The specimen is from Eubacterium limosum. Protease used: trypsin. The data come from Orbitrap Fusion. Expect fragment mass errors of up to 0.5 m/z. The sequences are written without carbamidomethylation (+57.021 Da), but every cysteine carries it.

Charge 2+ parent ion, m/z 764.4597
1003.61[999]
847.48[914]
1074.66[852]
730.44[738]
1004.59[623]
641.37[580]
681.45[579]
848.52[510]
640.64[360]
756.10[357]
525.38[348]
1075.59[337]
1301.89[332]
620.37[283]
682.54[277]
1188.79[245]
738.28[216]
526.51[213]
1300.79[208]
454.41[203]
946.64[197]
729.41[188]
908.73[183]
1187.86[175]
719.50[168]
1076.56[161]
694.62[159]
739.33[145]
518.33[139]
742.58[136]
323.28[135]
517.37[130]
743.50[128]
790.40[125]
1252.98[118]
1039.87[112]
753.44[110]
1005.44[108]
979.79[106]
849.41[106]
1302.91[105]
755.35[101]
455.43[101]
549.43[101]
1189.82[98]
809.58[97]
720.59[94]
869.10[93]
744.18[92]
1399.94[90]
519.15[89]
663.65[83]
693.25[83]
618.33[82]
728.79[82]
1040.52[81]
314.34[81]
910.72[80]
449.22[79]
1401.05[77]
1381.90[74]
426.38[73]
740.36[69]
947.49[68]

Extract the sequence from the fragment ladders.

Precursor (2+) at m/z 764.4597: neutral mass 1526.905 Da.

y ions, from the C-terminus, starting at water plus a proton (19.018):
y 549.43: +530.41 = a stretch of undetermined residues
y 620.37: +70.94 = A
y 719.50: +99.13 = V
y 790.40: +70.90 = A
y 847.48: +57.08 = G
y 946.64: +99.16 = V
y 1003.61: +56.97 = G
y 1074.66: +71.05 = A
y 1187.86: +113.20 = L/I
y 1300.79: +112.93 = L/I
y 1399.94: +99.15 = V
Mass difference, last y ion to MH+: 127.97 = K/Q

b ions in order from the N-terminus, measured from a proton (1.007):
b 454.41: +453.40 = a stretch of undetermined residues
b 525.38: +70.97 = A
b 681.45: +156.07 = maybe R, or G + V; order not shown
b 809.58: +128.13 = maybe K/Q, or A + G; order not shown
b 908.73: +99.15 = V
b 979.79: +71.06 = A
From the final b ion to the whole peptide (MH+ minus water): 530.11 = a stretch of undetermined residues

That gives (K/Q)VLLAGVGAVA[gap 530.41]; these steps do not settle the rest. Leu and Ile weigh the same, so both are written L.

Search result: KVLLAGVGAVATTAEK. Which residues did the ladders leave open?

TTAEK accounts for the 530.41 gap (calc. 530.270).
The peptide's calculated mass is 1526.903 Da.

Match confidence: 0.99
Ions assigned:
b3-H2O	323.28
a4	426.38
b4	454.41
b5	525.38
y5	549.43
y6	620.37
b7	681.45
b7 isotope	682.54
y7	719.50
y7 isotope	720.59
y8	790.40
b9	809.58
y9	847.48
y9 isotope	848.52
b10	908.73
y10	946.64
y10 isotope	947.49
b11	979.79
y11	1003.61
y11 isotope	1004.59
y12	1074.66
y12 isotope	1075.59
y13	1187.86
y14	1300.79
y15	1399.94
y15 isotope	1401.05